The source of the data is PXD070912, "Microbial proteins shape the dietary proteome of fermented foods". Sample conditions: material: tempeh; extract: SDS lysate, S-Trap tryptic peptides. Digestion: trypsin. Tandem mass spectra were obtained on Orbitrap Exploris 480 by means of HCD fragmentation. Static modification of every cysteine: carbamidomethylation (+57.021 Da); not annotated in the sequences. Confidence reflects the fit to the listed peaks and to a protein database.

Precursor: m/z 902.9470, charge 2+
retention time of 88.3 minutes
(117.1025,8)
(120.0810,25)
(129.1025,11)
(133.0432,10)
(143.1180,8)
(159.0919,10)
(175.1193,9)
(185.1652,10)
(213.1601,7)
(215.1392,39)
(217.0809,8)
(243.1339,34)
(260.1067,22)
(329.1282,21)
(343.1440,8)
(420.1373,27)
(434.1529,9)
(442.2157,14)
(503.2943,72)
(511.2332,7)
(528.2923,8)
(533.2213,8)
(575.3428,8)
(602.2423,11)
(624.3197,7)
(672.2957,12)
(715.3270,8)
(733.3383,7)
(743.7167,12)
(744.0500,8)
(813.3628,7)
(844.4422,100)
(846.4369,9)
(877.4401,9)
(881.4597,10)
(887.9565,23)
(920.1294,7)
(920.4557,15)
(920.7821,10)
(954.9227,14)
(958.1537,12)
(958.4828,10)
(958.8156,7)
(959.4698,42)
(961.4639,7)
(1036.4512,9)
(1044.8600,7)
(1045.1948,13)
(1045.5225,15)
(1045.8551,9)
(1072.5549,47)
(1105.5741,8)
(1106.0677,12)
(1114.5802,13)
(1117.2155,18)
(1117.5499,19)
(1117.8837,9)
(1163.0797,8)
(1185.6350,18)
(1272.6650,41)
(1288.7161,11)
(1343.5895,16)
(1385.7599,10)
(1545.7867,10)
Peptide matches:
* VCCLSIIDPGDSDIIK (almost certain)
Modifications: only the fixed ones; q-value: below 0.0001; Measured neutral mass: 1803.879 Da; Order taken from the database: V1-C2, P9-D11, S12-K16
Ions assigned: 575.3428 = y5; 844.4422 = y8; 959.4698 = y9; 1072.5549 = y10; 1185.6350 = y11; 1272.6650 = y12; 1385.7599 = y13; 1545.7867 = y14; 260.1067 = b2; 420.1373 = b3; 533.2213 = b4; 733.3383 = b6; 129.1025 = y1-H2O; 602.2423 = b5-H2O; 715.3270 = b6-H2O; 434.1529 = internal CCL; 133.0432 = Imm-C(cam)